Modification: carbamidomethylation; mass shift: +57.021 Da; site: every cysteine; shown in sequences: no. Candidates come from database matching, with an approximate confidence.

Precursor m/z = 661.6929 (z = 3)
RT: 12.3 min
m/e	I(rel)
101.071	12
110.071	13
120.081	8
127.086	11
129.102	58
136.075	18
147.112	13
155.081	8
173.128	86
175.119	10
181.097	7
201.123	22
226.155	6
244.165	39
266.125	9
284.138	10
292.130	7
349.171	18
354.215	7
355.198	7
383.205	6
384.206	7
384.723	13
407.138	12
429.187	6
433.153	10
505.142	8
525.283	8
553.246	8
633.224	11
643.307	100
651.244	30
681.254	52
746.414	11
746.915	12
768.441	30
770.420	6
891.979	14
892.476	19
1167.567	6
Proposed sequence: TVYQHQKAMKPWIQPK
Reliability: 90%
Other possibilities: -
Chemical formula: C92H143N25O22S
Calculated monoisotopic mass: 1982.0560 Da
Mass error: +0.4 ppm
Intensity explained: 53%
Backbone bonds with an ion: 5 of 15
Source protein: Alpha-S2-casein (CSN1S2, P02663)
Protein positions: 197-212
Protein's organism: Bos taurus
Observed mass: 1982.057 Da
Order not shown by the fragments: T1-V2, Y3-Q4, H5-K10, P11-Q14
Assignments:
y1 147.112
y2 244.165
y6 768.441
y6++ 384.723
y12++ 746.414
y14++ 891.979
b2 201.123
y1-H2O 129.102
y2-H2O 226.155
y3-H2O 354.215
y3-NH3 355.198
a2 173.128
internal YQH 429.187
internal PWIQ 525.283
Imm-Q 101.071
Imm-H 110.071
Imm-Y 136.075
y12++ iso1 746.915
y14++ iso1 892.476

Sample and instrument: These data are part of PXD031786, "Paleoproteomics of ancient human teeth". The sample under study is from Homo sapiens. Experimental condition: material: ancient tooth. The protein sample was treated with trypsin for digestion. Instrument: Orbitrap Exploris 480.